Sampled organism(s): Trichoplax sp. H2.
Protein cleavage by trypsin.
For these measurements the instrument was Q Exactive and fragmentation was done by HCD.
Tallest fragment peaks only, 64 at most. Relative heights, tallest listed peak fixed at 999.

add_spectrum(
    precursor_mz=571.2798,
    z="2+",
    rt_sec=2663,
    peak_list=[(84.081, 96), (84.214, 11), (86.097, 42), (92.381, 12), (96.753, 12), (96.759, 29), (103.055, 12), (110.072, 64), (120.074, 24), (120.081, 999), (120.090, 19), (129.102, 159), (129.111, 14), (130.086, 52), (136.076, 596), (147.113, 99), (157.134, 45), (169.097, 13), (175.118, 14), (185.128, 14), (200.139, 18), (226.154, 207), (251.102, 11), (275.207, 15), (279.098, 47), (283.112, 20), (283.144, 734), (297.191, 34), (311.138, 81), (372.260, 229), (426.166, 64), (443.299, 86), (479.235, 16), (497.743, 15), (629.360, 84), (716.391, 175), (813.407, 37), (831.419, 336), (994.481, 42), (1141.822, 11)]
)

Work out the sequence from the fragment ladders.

The precursor at m/z 571.2798 with charge 2+ has a neutral mass of 1140.545 Da.

y series, C-terminal residue first, counted from water plus a proton (19.018):
y1 147.113: +128.095 = K
y2 275.207: +128.094 = K
y3 372.260: +97.053 = P
y4 443.299: +71.039 = A
y 629.360: +186.061 = a gap, perhaps W, or A + D, or E + G
y 716.391: +87.031 = S
y 831.419: +115.028 = D
y 994.481: +163.062 = Y
What is left from the last y ion to MH+: 147.07 = F

The b ions, taken from the N-terminus, build up from a proton (1.007):
b2 311.138: +310.131 = a gap, perhaps F + Y
b3 426.166: +115.028 = D

The steps fix FYDS[gap 186.061]APKK, where a mass stands for residues that they leave open.

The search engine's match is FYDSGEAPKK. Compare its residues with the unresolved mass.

186.061 = GE (calculated 186.064)
The peptide's calculated mass is 1140.545 Da.

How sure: 99%
Interpreted peaks: y1 at 147.113, y2 at 275.207, y3 at 372.260, y4 at 443.299, y6 at 629.360, y7 at 716.391, y8 at 831.419, y9 at 994.481, y9^2 at 497.743, b2 at 311.138, b3 at 426.166, y1-H2O at 129.102, y1-NH3 at 130.086, y8-H2O at 813.407, a2 at 283.144, AP internal at 169.097, PK internal at 226.154, YD-CO internal at 251.102, YD internal at 279.098, APK internal at 297.191, imm(K-NH3) at 84.081, imm(F) at 120.081, imm(Y) at 136.076